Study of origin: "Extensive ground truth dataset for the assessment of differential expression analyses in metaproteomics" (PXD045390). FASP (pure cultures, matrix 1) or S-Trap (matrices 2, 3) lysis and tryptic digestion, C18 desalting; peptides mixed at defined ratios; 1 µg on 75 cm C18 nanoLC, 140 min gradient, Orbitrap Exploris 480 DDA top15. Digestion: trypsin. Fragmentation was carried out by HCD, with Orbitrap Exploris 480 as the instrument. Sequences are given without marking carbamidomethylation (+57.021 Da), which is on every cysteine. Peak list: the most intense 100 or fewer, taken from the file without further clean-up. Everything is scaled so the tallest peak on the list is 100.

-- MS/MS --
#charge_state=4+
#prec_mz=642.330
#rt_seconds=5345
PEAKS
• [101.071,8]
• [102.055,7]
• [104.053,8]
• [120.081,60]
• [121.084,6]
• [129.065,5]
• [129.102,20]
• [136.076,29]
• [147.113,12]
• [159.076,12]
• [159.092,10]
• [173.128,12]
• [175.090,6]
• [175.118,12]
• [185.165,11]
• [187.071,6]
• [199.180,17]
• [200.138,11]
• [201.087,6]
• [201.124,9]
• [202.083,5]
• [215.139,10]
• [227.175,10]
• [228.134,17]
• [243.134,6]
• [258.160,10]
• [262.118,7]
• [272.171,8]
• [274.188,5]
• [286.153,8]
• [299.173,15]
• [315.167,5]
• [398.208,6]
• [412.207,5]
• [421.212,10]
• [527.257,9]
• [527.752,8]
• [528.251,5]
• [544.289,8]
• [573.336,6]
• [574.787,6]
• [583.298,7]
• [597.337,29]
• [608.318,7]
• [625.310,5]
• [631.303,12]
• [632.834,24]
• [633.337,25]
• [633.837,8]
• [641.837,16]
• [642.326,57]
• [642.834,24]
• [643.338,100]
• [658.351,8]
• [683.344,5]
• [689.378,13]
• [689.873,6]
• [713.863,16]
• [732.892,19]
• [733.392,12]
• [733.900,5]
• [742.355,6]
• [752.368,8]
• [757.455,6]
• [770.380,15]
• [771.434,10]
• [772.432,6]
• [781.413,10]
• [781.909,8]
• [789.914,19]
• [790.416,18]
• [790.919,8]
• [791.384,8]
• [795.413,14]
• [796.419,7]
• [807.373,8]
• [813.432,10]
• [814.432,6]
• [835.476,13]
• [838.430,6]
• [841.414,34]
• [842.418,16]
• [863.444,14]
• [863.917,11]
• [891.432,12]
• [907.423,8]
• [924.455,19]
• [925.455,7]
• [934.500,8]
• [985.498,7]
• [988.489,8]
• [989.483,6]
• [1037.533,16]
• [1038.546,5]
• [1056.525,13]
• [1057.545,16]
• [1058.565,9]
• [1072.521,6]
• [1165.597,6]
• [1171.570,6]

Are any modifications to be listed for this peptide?
No modification to report.

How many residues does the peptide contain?
24 residues long.

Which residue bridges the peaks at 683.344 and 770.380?
Between the peaks lies a gap of 87.036, matching serine (S), for which the residue mass is 87.032.

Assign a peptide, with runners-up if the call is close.
* VGREPSGSAFNSIVQLEHESGIPR [0.99]

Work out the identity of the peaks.
101.071 is Imm-Q, 102.055 is Imm-E, 120.081 is Imm-F, 121.084 is Imm-F isotope, 129.102 is a2, 159.076 is SA internal, 173.128 is SI-CO internal, 175.118 is y1, 200.138 is VQ-CO internal, 201.124 is SI internal, 202.083 is NS internal, 215.139 is LE-CO internal, 228.134 is VQ internal, 243.134 is LE internal, 262.118 is FN internal, 272.171 is y2, 315.167 is NSI internal, 398.208 is y7 2+, 412.207 is b9-H2O 2+, 421.212 is b9 2+, 574.787 is y10-NH3 2+, 583.298 is y10 2+, 608.318 is b6-H2O, 632.834 is y11 2+, 633.337 is y11 2+ isotope, 633.837 is y11 2+ 2nd isotope, 642.326 is precursor 4+, 658.351 is y6, 683.344 is b7, 689.378 is y12 2+, 732.892 is y13 2+, 733.392 is y13 2+ isotope, 733.900 is y13 2+ 2nd isotope, 752.368 is b8-H2O, 770.380 is b8, 789.914 is y14 2+, 790.416 is y14 2+ isotope, 790.919 is y14 2+ 2nd isotope, 795.413 is y7, 796.419 is y7 isotope, 841.414 is b9, 842.418 is b9 isotope, 863.444 is y15 2+, 907.423 is y8-NH3, 924.455 is y8, 925.455 is y8 isotope, 988.489 is b10, 1037.533 is y9, 1165.597 is y10

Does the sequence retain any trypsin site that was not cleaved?
Cleavage did not occur after R3; the total is 1.

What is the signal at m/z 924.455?
The peak at m/z 924.455 comes from y8, that is, the last 8 residues (EHESGIPR), charge 1+.